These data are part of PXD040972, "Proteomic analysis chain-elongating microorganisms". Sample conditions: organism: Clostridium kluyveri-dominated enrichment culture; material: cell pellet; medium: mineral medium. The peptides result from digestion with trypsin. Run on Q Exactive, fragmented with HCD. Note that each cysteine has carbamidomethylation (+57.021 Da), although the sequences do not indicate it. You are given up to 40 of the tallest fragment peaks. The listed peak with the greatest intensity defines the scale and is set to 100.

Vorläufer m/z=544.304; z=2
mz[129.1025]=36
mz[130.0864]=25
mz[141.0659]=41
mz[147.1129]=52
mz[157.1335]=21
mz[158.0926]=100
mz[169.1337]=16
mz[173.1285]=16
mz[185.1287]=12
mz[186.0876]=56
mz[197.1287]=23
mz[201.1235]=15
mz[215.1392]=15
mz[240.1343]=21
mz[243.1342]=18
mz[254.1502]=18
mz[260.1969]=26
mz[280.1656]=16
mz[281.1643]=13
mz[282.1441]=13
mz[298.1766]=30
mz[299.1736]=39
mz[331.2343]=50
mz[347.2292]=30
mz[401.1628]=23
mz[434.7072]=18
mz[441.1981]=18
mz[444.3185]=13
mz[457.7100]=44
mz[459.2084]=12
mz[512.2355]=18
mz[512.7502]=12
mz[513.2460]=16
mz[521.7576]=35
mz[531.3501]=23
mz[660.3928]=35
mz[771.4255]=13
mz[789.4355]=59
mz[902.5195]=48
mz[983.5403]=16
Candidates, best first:
1. NALEESIALK, 0.99
Modifications: none
Explained intensity: 64%
Backbone bonds with an ion: 8 of 9
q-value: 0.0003
Measured neutral mass: 1086.593 Da
Order not shown by the fragments: N1-A2
Identified fragments:
| m/z | ion |
|---|---|
| 129.1025 | y1-H2O |
| 130.0864 | y1-NH3 |
| 147.1129 | y1 |
| 157.1335 | internal-AL-CO |
| 158.0926 | a2 |
| 173.1285 | internal-SI-CO |
| 185.1287 | internal-AL |
| 186.0876 | b2 |
| 201.1235 | internal-SI |
| 215.1392 | internal-LE-CO |
| 243.1342 | internal-LE |
| 260.1969 | y2 |
| 281.1643 | b3-H2O |
| 282.1441 | b3-NH3 |
| 299.1736 | b3 |
| 331.2343 | y3 |
| 444.3185 | y4 |
| 459.2084 | internal-LEES |
| 531.3501 | y5 |
| 660.3928 | y6 |
| 771.4255 | y7-H2O |
| 789.4355 | y7 |
| 902.5195 | y8 |